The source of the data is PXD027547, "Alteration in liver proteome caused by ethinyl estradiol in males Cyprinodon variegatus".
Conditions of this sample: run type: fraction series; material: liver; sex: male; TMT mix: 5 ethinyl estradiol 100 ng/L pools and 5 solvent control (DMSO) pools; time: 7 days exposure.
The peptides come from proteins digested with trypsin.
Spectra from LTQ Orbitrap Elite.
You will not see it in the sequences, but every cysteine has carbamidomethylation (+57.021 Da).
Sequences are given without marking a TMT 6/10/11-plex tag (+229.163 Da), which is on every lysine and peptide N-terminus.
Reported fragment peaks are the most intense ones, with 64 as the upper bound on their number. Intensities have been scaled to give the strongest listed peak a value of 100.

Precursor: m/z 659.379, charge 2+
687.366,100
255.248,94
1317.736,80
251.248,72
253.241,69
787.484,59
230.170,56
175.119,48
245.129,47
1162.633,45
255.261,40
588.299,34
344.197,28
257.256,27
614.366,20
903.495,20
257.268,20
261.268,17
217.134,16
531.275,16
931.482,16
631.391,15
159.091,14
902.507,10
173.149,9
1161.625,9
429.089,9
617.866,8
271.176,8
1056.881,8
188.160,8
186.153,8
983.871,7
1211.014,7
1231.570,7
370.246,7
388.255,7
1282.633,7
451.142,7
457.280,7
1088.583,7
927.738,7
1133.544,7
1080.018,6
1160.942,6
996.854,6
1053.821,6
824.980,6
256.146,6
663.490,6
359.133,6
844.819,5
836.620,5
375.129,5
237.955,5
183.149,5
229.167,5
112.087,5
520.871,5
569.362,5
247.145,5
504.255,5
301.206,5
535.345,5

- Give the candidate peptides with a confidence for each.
  WDGVPFVLR (confident, 99%)

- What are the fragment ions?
  b4: 687.366
y7: 787.484
intact tag: 230.170
y1: 175.119
b3: 588.299
VPF internal: 344.197
y5-NH3: 614.366
a6: 903.495
b2: 531.275
b6: 931.482
y5: 631.391
imm. W: 159.091
y8: 902.507
y2-NH3: 271.176
y3-NH3: 370.246
a1: 388.255
PFVL internal: 457.280
imm. R-NH3: 112.087

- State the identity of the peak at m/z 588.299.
  The signal at m/z 588.299 corresponds to b3, namely the first 3 residues (WDG), charge 1+.

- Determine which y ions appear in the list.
  y1, y5, y7 and y8.

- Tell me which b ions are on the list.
  b2, b3, b4 and b6.

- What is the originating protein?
  Glucose-6-phosphate 1-dehydrogenase (A0A3Q2D628), residues 347 to 355.